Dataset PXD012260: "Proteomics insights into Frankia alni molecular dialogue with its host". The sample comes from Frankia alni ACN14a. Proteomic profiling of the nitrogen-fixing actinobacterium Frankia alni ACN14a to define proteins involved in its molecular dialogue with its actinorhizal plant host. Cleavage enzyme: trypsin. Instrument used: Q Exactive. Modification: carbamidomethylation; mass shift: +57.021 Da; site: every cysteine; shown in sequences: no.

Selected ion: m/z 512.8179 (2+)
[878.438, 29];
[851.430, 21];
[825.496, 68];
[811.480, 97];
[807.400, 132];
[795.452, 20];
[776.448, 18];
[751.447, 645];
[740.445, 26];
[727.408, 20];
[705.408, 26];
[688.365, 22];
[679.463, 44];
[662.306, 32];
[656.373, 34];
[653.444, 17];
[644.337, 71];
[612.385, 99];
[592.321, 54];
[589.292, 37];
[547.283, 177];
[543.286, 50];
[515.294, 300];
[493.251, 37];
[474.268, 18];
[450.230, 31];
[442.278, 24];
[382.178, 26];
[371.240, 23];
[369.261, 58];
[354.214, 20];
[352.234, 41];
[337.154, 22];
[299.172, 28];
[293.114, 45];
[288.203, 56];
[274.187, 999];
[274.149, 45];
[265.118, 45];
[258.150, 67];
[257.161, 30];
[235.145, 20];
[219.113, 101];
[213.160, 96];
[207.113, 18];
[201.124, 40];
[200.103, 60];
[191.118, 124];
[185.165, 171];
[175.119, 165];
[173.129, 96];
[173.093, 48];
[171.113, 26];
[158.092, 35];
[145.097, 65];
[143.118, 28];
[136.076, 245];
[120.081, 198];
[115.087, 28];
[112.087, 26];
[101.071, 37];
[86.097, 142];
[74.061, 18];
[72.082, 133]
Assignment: VLRLPGDVR (99%)
Mods: none; Elemental formula: C45H81N15O12; Monoisotopic mass: 1023.6189 Da; Error: +2.3 ppm; Explained intensity: 47%; Bond coverage: 5 of 8; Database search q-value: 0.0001; Organism: Frankia alni; Residues the ladder does not order: V1-L2, P5-D7
Identified fragments: imm(V) 72.08, imm(L/I) 86.10, imm(R-NH3) 112.09, y(1)-NH3 158.09, y(1) 175.12, a(2) 185.17, b(2) 213.16, y(2)-NH3 257.16, y(2) 274.19, b(3)-NH3 352.23, b(3) 369.26, y(5) 543.29, y(6) 656.37, b(7) 751.45, y(7)-NH3 795.45
Looks chimeric with: FAYEPVSGR (2+), giving b(2) 219.11, b(3) 382.18, y(5) 515.29, y(6) 644.34, y(7) 807.40, y(8) 878.44